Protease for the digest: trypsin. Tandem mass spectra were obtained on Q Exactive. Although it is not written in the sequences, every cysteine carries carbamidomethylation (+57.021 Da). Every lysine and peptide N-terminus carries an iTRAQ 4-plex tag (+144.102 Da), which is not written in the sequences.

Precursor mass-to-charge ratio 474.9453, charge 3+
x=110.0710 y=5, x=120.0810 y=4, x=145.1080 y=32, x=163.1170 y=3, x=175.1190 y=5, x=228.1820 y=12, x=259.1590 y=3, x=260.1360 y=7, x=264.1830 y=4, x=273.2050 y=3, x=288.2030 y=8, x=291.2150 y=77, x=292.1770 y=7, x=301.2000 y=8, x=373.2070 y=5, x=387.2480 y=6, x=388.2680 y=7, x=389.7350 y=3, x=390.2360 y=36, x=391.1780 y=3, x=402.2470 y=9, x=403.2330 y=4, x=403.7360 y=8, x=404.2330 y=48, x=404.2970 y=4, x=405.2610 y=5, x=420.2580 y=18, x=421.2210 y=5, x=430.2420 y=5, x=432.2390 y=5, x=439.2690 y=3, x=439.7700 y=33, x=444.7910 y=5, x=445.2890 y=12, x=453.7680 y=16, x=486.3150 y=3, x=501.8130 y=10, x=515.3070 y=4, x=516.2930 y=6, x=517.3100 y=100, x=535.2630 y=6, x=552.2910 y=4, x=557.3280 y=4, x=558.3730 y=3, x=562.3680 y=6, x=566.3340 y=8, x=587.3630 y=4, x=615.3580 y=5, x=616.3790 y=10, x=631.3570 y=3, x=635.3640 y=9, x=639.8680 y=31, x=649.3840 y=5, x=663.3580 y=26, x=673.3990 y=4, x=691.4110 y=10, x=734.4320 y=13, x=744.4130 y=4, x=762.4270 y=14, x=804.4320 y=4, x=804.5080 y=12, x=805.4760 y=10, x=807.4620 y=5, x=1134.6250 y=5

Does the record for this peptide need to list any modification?
No modifications to list.

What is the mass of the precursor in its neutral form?
(m/z − 1.00728) × 3 = 1421.814 Da.

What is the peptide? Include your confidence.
{"FENKVPEK": 0.90}

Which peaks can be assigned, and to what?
[(517.3100, "y3"), (291.2150, "y1"), (404.2330, "b4 2+"), (145.1080, "intact tag"), (420.2580, "y2"), (453.7680, "b5 2+"), (616.3790, "y4"), (501.8130, "y6 2+"), (402.2470, "y2-H2O"), (566.3340, "y7 2+"), (292.1770, "b1"), (516.2930, "int(ENK)"), (535.2630, "b3"), (387.2480, "int(NK)"), (444.7910, "y5 2+"), (807.4620, "b4"), (615.3580, "int(ENKV)"), (421.2210, "b2"), (557.3280, "y7-H2O 2+"), (120.0810, "immonium F"), (264.1830, "a1"), (403.2330, "y2-NH3"), (259.1590, "y3 2+"), (486.3150, "int(NKV)"), (273.2050, "y1-H2O")]

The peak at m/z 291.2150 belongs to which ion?
m/z 291.2150 is y1: the last residue (K), charge 1+.

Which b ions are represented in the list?
b1, b2, b3, b4 and b5.

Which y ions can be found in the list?
y1, y2, y3, y4, y5, y6 and y7.

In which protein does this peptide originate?
Cytochrome c oxidase subunit 7A2, mitochondrial (Cox7a2, P48771), residues 24 to 31.